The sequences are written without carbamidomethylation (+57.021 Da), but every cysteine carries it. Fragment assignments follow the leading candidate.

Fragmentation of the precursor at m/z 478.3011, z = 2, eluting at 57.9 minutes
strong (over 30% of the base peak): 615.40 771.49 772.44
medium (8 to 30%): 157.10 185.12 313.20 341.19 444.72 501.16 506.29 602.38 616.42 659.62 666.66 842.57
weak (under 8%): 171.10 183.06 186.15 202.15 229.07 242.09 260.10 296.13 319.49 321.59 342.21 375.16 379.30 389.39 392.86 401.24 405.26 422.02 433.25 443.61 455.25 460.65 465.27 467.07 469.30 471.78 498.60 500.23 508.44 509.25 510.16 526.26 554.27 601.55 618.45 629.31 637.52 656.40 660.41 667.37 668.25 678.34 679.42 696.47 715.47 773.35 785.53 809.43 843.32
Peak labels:
260.10	y2+ +LK
501.16	y5+ +AGI
615.40	y6+ +N
771.49	y8+ +GV
842.57	y9+ +A
185.12	b2+ +LA
341.19	b4+ +GV
455.25	b5+ +N
526.26	b6+ +A
809.43	b9+ +GIL
509.25	b6-NH3+
678.34	b8-H2O+
679.42	b8-NH3+
157.10	a2+
313.20	a4+
616.42	y6+ 13C
772.44	y8+ 13C
Proposed peptide: LAGVNAGILK (confident, 99%)
PTMs: none
Formula: C43H78N12O12
Matched intensity: 58%
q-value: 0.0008
Organism: Cutibacterium granulosum
Observed mass: 954.588 Da

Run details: Sample: Cutibacterium granulosum DSM 20700. Protease for the digest: trypsin. Measured on Orbitrap Fusion Lumos (CID). Expect fragment mass errors of up to 0.5 m/z.